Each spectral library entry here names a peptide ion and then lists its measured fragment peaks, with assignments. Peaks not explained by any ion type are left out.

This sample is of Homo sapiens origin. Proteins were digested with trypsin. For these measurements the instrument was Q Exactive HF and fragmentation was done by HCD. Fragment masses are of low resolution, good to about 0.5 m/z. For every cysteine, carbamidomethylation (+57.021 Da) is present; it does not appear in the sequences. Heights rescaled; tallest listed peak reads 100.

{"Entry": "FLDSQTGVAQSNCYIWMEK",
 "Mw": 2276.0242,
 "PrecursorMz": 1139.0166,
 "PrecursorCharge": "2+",
 "msms": [[129.12, 25, "y1-H2O"], [136.04, 17, "Y immonium"], [147.24, 23, "y1"], [159.04, 33, "W immonium"], [233.13, 87, "a2"], [258.15, 47, "y2-H2O"], [261.12, 50, "b2"], [276.19, 44, "y2"], [376.20, 46, "b3"], [389.15, 15, "y3-H2O"], [407.18, 56, "y3"], [408.17, 15, "y3 13C"], [445.23, 19, "b4-H2O"], [463.30, 13, "b4"], [591.32, 18, "b5"], [593.23, 100, "y4"], [594.23, 22, "y4 13C"], [706.36, 28, "y5"], [707.33, 16, "y5 13C"]]}
Match probability: 99%

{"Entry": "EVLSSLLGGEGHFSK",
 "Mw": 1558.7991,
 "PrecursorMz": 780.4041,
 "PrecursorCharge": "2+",
 "msms": [[147.13, 10, "y1"], [201.10, 100, "a2"], [229.11, 50, "b2"], [234.10, 10, "y2"], [324.26, 27, "b3-H2O"], [342.15, 30, "b3"], [381.29, 21, "y3 or y7++"], [429.28, 10, "b4"], [498.24, 18, "b5-H2O"], [557.32, 20, "y5-H2O or y11-H2O++"], [575.37, 40, "y5"], [704.29, 13, "y6"], [761.43, 16, "y7"], [818.38, 77, "y8"], [931.43, 51, "y9"], [1044.42, 19, "y10"], [1131.55, 19, "y11"], [1218.59, 28, "y12"], [1331.69, 10, "y13"]]}
Match probability: 99%

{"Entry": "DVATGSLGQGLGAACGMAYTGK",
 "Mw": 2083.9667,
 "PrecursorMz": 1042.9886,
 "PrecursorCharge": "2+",
 "msms": [[136.21, 37, "Y immonium"], [147.11, 30, "y1"], [186.17, 26, "y2-H2O"], [187.12, 100, "a2"], [204.19, 39, "y2"], [215.30, 68, "b2"], [286.27, 44, "b3"], [305.15, 90, "y3"], [359.11, 25, "a4"], [468.15, 79, "y4"], [503.20, 28, "a6"], [539.28, 94, "y5"], [670.55, 28, "y6"], [727.42, 55, "y7"], [887.31, 50, "y8"], [958.37, 62, "y9"], [1034.29, 36, "precursor-H2O++"], [1086.39, 32, "y11"]]}
Match probability: 99%